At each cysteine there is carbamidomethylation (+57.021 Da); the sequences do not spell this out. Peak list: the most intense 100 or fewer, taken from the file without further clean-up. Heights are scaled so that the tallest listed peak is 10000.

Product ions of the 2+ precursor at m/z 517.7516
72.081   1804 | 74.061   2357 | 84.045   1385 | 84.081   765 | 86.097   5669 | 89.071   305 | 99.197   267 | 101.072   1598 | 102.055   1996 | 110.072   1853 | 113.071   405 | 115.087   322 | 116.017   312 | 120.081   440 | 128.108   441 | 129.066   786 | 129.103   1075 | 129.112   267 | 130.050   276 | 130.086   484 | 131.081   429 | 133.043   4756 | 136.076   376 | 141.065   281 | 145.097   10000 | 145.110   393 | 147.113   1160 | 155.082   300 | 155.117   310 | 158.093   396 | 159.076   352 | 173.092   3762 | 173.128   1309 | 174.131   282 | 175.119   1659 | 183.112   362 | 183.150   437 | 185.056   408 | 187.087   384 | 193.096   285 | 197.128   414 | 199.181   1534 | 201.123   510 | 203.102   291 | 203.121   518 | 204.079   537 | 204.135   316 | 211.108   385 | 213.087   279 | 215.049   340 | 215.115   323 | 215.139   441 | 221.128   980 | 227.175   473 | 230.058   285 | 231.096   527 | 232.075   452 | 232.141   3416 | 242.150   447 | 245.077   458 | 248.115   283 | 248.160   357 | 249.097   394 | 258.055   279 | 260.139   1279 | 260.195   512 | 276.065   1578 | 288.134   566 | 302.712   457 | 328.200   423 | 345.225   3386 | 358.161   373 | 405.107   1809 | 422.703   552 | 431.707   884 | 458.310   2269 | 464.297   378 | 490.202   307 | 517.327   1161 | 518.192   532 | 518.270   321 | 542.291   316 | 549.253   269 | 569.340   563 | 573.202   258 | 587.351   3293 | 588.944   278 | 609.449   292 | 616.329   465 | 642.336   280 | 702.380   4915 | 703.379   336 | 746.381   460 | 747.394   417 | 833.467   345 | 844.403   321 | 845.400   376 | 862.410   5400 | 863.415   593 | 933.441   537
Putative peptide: TACDEIIGR
Confidence: very strong
Modified residues: only the fixed ones; Chemical formula: C41H71N13O16S; Precursor mass error: +2.3 ppm; Explained intensity: 66%; Backbone bonds with an ion: 8 of 8; Protein: Delta(9)-fatty-acid desaturase fat-6 (fat-6, G5EGN2); Protein's organism: Caenorhabditis elegans; Order not shown by the fragments: none
Assigned peaks: 74.061 a1, 84.045 immonium E-H2O, 86.097 immonium L/I, 102.055 immonium E, 133.043 immonium C(cam), 145.097 a2, 155.082 b2-H2O, 158.093 y1-NH3, 173.092 b2, 175.119 y1, 199.181 int. II-CO, 204.079 int. AC-CO, 215.115 y2-NH3, 227.175 int. II, 232.075 int. AC, 232.141 y2, 245.077 int. DE, 276.065 int. CD, 328.200 y3-NH3, 345.225 y3, 358.161 int. DEI, 405.107 int. CDE, 422.703 y7-H2O^2, 431.707 y7^2, 458.310 y4, 518.192 int. CDEI, 569.340 y5-H2O, 587.351 y5, 702.380 y6, 703.379 y6 M+1, 844.403 y7-H2O, 862.410 y7, 863.415 y7 M+1, 933.441 y8

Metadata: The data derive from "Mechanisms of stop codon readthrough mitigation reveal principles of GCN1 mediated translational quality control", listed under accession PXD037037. The study covers Caenorhabditis elegans and Homo sapiens. Protease used: trypsin. Recorded with HCD fragmentation (instrument: Q Exactive HF).